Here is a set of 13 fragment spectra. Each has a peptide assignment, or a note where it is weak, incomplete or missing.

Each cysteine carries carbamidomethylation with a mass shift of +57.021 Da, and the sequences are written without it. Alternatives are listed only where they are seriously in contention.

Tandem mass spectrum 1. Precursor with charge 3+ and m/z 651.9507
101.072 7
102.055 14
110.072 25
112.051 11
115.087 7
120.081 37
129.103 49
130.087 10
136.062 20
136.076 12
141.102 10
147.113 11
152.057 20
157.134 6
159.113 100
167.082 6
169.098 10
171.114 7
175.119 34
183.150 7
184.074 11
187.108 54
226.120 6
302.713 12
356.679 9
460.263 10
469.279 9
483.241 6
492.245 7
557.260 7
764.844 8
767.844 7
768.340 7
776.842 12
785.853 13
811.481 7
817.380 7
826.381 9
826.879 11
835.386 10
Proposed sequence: SVVS[+79.9663]ASSASDRDHDRER, probability 0.35 or SVVSAS[+79.9663]SASDRDHDRER, probability 0.20 or SVVSASS[+79.9663]ASDRDHDRER, probability 0.15 or SVVSASSAS[+79.9663]DRDHDRER, probability 0.15
The site of the modification is ambiguous.
Explained peaks for the first candidate: y1 +R at 175.119, y3 +RE at 460.263, y5++ +HD at 356.679, y7++ +RD at 492.245, b2 +SV at 187.108, y7-H2O++ at 483.241, y14-H3PO4++ at 785.853, y15-H3PO4++ at 835.386, b2-H2O at 169.098, a2 at 159.113, immonium E at 102.055, immonium H at 110.072

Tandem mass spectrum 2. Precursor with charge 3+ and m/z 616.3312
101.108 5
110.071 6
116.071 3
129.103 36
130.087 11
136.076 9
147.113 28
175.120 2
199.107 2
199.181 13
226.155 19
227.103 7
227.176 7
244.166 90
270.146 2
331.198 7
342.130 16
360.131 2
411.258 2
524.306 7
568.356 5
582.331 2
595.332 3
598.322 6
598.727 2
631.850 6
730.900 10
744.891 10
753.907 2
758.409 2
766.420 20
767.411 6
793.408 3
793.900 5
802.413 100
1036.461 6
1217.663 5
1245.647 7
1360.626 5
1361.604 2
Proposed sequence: LIANRPRPEGSAPEDPK, probability 0.99
Explained peaks: y1 +K at 147.113, y2 +P at 244.166, b2 +LI at 227.176, b5 +ANR at 568.356, b7++ +PR at 411.258, b9++ +PE at 524.306, b12++ +GSA at 631.850, b14++ +PE at 744.891, b15++ +D at 802.413, y1-H2O at 129.103, y1-NH3 at 130.087, y2-H2O at 226.155, b15-H2O++ at 793.408, b15-NH3++ at 793.900, a2 at 199.181, int. PE-CO at 199.107, int. PE at 227.103, int. PED at 342.130, immonium K at 101.108

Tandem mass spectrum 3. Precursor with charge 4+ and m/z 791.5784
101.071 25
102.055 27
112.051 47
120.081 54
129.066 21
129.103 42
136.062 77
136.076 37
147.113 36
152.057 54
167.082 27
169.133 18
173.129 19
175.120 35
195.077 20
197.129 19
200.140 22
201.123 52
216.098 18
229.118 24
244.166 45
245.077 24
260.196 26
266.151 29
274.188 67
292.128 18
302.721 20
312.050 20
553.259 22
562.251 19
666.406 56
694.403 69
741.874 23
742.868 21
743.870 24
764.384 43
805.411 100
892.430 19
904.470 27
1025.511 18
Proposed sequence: no confident match

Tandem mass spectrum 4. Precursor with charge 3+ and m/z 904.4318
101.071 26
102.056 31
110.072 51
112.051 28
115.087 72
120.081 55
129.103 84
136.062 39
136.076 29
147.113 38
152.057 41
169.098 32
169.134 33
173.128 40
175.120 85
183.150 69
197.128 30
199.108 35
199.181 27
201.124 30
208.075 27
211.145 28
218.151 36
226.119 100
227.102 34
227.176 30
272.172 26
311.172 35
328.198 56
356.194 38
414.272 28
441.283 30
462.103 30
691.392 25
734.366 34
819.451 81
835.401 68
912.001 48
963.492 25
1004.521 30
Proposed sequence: ILQHQAQPQPLPESADS[+79.9663]PLS[+79.9663]PVAK, probability 0.70 or ILQHQAQPQPLPES[+79.9663]ADS[+79.9663]PLSPVAK, probability 0.15 or another sequence or form, probability 0.15
The site of the modification is ambiguous.
Explained peaks for the first candidate: y1 +K at 147.113, y2 +A at 218.151, y4 +PV at 414.272, b2 +IL at 227.176, b6 at 691.392, b7 +Q at 819.451, y1-H2O at 129.103, y2-NH3 at 201.124, a2 at 199.181, immonium Q at 101.071, immonium E at 102.056, immonium H at 110.072

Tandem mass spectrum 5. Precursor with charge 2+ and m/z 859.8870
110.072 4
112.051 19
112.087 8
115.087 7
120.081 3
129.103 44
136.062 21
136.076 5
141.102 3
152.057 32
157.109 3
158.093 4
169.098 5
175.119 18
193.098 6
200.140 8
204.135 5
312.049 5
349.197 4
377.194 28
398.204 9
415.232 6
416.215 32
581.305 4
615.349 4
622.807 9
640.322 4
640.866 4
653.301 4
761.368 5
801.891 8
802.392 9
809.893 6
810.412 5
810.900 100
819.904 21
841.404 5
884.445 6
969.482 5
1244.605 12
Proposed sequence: GYRPPS[+79.9663]SQISYGGNR, probability 0.50 or GYRPPSS[+79.9663]QISYGGNR, probability 0.35 or GYRPPSSQIS[+79.9663]YGGNR, probability 0.05
The site of the modification is ambiguous.
Explained peaks for the first candidate: y1 +R at 175.119, y6 at 653.301, b3 +GYR at 377.194, y1-H2O at 157.109, y1-NH3 at 158.093, y12-H3PO4 at 1244.605, y12-H3PO4++ at 622.807, b6-H3PO4 at 640.322, a2 at 193.098, a3 at 349.197, parent-H3PO4++ at 810.900, int. SQIS at 416.215, immonium R-NH3 at 112.087, immonium Y at 136.076

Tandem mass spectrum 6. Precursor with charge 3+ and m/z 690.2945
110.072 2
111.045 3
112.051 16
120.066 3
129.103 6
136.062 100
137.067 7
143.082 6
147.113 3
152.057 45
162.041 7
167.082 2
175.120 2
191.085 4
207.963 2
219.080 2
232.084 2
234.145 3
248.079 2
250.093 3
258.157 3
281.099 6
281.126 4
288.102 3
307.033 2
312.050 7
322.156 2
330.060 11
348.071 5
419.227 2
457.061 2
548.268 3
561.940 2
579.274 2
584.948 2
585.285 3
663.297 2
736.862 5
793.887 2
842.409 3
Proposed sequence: SMS[+79.9663]PNGNDRAPAKDEGQSK, probability 0.85 or another sequence or form, probability 0.15
Explained peaks: y1 +K at 147.113, y2 +S at 234.145, y4 +GQ at 419.227, y5 +E at 548.268, y6 +D at 663.297, y14++ at 736.862, y15++ +N at 793.887, y16++ +P at 842.409, y16+++ at 561.940, b2 +SM at 219.080, y1-H2O at 129.103, b3-H3PO4 at 288.102, a2 at 191.085

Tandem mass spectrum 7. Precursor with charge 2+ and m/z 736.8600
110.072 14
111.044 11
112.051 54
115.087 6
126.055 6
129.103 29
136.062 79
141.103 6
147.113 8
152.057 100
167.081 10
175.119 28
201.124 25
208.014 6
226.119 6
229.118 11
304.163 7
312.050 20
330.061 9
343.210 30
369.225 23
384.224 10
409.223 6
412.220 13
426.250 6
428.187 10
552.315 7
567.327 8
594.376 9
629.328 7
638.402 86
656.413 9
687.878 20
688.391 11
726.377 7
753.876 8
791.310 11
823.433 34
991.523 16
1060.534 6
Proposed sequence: KSVS[+79.9663]PAPPPVEER, probability 0.90 or KS[+79.9663]VSPAPPPVEER, probability 0.10
The site of the modification is ambiguous.
Explained peaks for the first candidate: y1 +R at 175.119, y2 +E at 304.163, y5 +PVE at 629.328, y6 +P at 726.377, y7 +P at 823.433, y7++ at 412.220, y9 +PA at 991.523, y10-H3PO4 at 1060.534, b4-H3PO4 at 384.224, b6-H3PO4 at 552.315, parent-H3PO4++ at 687.878

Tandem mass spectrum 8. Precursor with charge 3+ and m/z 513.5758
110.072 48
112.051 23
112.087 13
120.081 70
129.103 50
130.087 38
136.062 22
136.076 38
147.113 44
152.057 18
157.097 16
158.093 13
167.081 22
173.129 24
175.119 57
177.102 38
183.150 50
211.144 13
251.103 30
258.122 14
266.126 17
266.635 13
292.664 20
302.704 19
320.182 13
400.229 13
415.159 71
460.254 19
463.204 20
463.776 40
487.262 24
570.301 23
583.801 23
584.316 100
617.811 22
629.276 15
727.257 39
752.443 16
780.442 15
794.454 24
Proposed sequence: HQQS[+79.9663]PSPLPSAGPR, probability 0.85 or HQQSPS[+79.9663]PLPSAGPR, probability 0.10
The site of the modification is ambiguous.
Explained peaks for the first candidate: y1 +R at 175.119, y4 +AGP at 400.229, y5 +S at 487.262, y6 +P at 584.316, y6++ at 292.664, y8 +PL at 794.454, b2 +HQ at 266.126, y1-NH3 at 158.093, b4-H3PO4 at 463.204, b6-H2O at 727.257, immonium H at 110.072, immonium R-NH3 at 112.087

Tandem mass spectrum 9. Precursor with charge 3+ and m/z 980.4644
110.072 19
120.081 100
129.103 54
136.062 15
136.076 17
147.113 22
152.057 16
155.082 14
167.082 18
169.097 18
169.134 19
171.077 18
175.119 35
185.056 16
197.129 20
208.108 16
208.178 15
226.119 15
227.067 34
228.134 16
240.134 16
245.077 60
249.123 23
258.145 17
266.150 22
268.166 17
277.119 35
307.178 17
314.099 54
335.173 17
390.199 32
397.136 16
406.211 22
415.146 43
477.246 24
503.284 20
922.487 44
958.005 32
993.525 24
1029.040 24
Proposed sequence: [+42.0106]-SDSTSS[+79.9663]PVAAAPSTAMTRPVSEALLNEK, probability 0.55 or [+42.0106]-SDS[+79.9663]TSSPVAAAPSTAMTRPVSEALLNEK, probability 0.20 or [+42.0106]-SDSTS[+79.9663]SPVAAAPSTAMTRPVSEALLNEK, probability 0.05 or another sequence or form, probability 0.20
The site of the modification is ambiguous.
Explained peaks for the first candidate: y1 +K at 147.113, y3 +NE at 390.199, y4 +L at 503.284, y17++ at 922.487, y18++ +A at 958.005, y19++ +A at 993.525, y20++ +A at 1029.040, b2 +[+42.0106]-SD at 245.077, y1-H2O at 129.103, y2-H2O at 258.145, b2-H2O at 227.067, b3-H2O at 314.099, b4-H2O at 415.146, int. AAP at 240.134, int. PVA at 268.166

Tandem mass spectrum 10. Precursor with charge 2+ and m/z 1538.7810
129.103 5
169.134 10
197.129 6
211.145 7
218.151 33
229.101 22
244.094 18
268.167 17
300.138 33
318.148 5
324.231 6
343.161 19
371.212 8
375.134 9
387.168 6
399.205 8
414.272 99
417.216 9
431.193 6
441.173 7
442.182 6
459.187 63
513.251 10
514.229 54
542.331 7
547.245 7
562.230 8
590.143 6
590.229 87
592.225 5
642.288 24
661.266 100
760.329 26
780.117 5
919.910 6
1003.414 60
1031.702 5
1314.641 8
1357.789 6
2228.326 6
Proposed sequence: [-17.0265]-QYSPMAVNEMVPLIFAGVNGFLDSVPVAK, probability 0.90
Explained peaks: y2 +AK at 218.151, y4 +PV at 414.272, b4 at 459.187, b5 +M at 590.229, b6 +A at 661.266, b7 +V at 760.329, b9 +NE at 1003.414, y1-H2O at 129.103, b4-H2O at 441.173, a4 at 431.193, a5 at 562.230, int. VP-CO at 169.134, int. VP at 197.129, int. PL at 211.145, int. PM at 229.101, int. NE at 244.094, int. PVA at 268.167, int. PMA at 300.138, int. PLI at 324.231, int. VNE at 343.161, int. NEM at 375.134, int. SPMA at 387.168, int. PMAV at 399.205, int. PMAVN at 513.251, int. PLIFA at 542.331, int. PMAVNE at 642.288

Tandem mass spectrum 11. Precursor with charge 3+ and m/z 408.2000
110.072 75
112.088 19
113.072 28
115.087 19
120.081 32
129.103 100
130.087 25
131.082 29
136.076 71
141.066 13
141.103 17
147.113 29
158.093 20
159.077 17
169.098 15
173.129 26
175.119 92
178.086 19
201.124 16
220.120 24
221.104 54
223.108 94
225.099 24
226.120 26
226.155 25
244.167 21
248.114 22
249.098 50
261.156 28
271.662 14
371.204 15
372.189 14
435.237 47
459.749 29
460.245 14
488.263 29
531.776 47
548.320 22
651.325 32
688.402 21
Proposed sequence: SYM[+15.9949]HSIVQNK, probability 0.90
Explained peaks: y1 +K at 147.113, y2 +N at 261.156, y2++ at 131.082, y6 at 688.402, y1-H2O at 129.103, y1-NH3 at 130.087, y3-H2O at 371.204, y3-NH3 at 372.189, a2 at 223.108, immonium H at 110.072, immonium Y at 136.076

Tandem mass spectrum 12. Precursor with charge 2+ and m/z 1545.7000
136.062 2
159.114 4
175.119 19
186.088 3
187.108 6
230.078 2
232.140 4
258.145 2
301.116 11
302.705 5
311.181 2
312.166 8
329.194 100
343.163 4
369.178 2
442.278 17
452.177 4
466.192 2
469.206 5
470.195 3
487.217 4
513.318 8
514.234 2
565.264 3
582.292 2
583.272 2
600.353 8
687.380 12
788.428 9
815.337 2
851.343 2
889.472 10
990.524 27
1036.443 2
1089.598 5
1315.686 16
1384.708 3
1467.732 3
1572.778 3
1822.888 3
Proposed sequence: SVANDLNGNDAVSYSTS[+79.9663]PEVTTTSSALPGR, probability 0.85 or SVANDLNGNDAVSYS[+79.9663]TSPEVTTTSSALPGR, probability 0.05
The site of the modification is ambiguous.
Explained peaks for the first candidate: y1 +R at 175.119, y2 +G at 232.140, y3 +P at 329.194, y4 +L at 442.278, y5 +A at 513.318, y6 +S at 600.353, y7 +S at 687.380, y8 +T at 788.428, y9 +T at 889.472, y10 +T at 990.524, y11 +V at 1089.598, y13 +PE at 1315.686, b2 +SV at 187.108, b3 +A at 258.145, b5 +ND at 487.217, y3-H2O at 311.181, y3-NH3 at 312.166, y14-H3PO4 at 1384.708, y16-H3PO4 at 1572.778, y18-H3PO4 at 1822.888, b5-H2O at 469.206, b5-NH3 at 470.195, b6-H2O at 582.292, b6-NH3 at 583.272, a2 at 159.114, int. AN at 186.088, int. ND at 230.078, int. AND at 301.116, int. NDL at 343.163

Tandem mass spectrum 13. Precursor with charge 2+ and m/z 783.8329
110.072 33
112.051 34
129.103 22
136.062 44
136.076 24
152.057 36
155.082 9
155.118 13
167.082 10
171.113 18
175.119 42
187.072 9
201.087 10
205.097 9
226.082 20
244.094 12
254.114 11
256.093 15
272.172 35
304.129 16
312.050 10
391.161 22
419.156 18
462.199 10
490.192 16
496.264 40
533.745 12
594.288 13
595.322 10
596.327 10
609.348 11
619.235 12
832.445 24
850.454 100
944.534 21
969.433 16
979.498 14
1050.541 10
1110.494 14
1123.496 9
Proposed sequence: ADS[+79.9663]YAEPGSLPSHR, probability 0.99
Explained peaks: y1 +R at 175.119, y4 +PSH at 496.264, y5 +L at 609.348, y8 +PGS at 850.454, y9 +E at 979.498, y10 +A at 1050.541, b2 +AD at 187.072, y8-H2O at 832.445, b3-H3PO4 at 256.093, b4-H3PO4 at 419.156, b5-H3PO4 at 490.192, b6-H3PO4 at 619.235, int. PG at 155.082, int. AE at 201.087, immonium H at 110.072, immonium Y at 136.076

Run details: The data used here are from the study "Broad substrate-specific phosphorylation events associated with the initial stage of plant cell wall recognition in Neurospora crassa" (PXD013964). Biological source: Neurospora crassa. Digestion of the proteins employed trypsin. Which instrument? Q Exactive.